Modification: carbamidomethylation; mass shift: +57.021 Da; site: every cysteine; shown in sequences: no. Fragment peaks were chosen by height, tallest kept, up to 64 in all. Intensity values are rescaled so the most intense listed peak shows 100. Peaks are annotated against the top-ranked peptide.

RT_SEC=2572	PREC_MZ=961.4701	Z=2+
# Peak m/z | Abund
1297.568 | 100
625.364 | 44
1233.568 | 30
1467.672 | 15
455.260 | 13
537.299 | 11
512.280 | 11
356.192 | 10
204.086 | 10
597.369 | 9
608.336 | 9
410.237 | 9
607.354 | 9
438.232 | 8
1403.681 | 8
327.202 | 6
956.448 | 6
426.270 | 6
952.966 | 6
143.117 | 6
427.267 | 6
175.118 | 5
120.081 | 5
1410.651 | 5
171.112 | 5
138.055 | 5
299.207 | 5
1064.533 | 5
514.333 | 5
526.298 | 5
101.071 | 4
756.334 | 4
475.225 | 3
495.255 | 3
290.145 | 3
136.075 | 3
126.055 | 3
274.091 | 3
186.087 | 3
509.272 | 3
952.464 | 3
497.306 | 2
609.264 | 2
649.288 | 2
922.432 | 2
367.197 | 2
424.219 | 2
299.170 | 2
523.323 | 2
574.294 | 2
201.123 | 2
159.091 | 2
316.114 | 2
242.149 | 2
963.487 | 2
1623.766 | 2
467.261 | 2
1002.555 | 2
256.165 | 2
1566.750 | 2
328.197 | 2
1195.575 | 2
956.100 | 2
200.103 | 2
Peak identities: 175.118: y1, 290.145: y2, 609.264: y5, 756.334: y6, 956.448: y8, 1297.568: y11, 649.288: y11^2, 1410.651: y12, 1467.672: y13, 1566.750: y14, 1623.766: y15, 171.112: b2, 299.170: b3, 356.192: b4, 455.260: b5, 512.280: b6, 625.364: b7, 1233.568: y11-CH4SO, 1403.681: y13-CH4SO, 438.232: b5-NH3, 495.255: b6-NH3, 607.354: b7-H2O, 608.336: b7-NH3, 143.117: a2, 328.197: a4, 427.267: a5, 597.369: a7, 952.464: parent-H2O^2, 186.087: internal-QG, 200.103: internal-AQ, 201.123: internal-SI, 327.202: internal-GVGI, 101.071: Q immonium, 120.081: F immonium
Peptide: VAQGVGIPEDSIFTM(ox)ADR
Confidence: confident
Mods: oxidation on M15 | Monoisotopic mass: 1920.9251 Da | Error: +0.3 ppm | Backbone bonds with an ion: 11 of 17 | Protein match: Protein AMBP (AMBP, P02760) | Species: Homo sapiens

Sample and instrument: Organism of origin: Homo sapiens. Sample conditions: material: urine. The experiment used HCD for fragmentation.